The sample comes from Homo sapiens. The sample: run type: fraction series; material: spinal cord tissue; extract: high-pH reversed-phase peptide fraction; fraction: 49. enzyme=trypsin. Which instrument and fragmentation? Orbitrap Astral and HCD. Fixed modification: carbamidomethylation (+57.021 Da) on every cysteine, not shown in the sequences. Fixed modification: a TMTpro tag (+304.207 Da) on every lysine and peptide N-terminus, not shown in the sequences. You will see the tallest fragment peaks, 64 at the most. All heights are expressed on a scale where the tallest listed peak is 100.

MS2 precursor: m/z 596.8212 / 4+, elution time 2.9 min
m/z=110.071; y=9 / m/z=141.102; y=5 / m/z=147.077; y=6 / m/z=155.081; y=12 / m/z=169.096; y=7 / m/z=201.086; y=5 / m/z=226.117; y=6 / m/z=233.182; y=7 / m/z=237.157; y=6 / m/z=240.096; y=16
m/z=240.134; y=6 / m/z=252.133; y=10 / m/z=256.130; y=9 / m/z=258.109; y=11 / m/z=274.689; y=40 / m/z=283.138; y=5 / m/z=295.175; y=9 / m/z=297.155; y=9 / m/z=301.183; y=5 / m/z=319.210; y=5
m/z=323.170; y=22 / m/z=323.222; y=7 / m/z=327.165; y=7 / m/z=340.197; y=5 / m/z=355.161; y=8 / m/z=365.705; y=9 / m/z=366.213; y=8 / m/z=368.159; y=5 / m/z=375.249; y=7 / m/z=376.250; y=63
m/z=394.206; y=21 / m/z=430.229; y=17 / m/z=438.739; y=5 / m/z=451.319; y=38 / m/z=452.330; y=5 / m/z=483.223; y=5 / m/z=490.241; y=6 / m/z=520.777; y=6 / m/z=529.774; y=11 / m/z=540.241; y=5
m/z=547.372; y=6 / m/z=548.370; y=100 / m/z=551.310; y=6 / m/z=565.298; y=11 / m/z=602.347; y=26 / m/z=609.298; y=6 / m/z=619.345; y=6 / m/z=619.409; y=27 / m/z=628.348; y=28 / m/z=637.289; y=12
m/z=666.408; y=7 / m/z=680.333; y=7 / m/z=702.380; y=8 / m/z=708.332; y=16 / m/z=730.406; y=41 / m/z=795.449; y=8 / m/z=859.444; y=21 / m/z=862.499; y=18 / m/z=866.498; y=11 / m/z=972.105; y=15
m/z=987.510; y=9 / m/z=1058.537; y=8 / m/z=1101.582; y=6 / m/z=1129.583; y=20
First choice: APEQEQAAPGPAAGGEAPK (99%)
Calculated mass: 2383.2629 Da
Error: -3.0 ppm
Protein: Brain acid soluble protein 1 (BASP1, P80723)
Residues: 103-121
Neutral mass: 2383.256 Da
Residues whose order the peaks leave open: P2-E3, P9-G10, P11-A13, G14-E16
Interpreted peaks:
y2	548.370
b1	376.250
b4	730.406
y2++	274.689
y1	451.319
y11++	628.348
y3	619.409
b3	602.347
int(APGP)	323.170
b5	859.444
int(PGPAA)	394.206
b8	1129.583
y6	862.499
int(EQ-H2O)	240.096
int(PG)	155.081
int(EQ)	258.109
int(PGP)	252.133
b6	987.510
int(AAPG)	297.155
b7	1058.537
y4-NH3++	366.213
int(PEQ)	355.161
int(AP)	169.096
int(AAP)	240.134
int(APG)	226.117
a8	1101.582
y9++	551.310
y11-H2O++	619.345
int(AP-CO)	141.102
int(EA)	201.086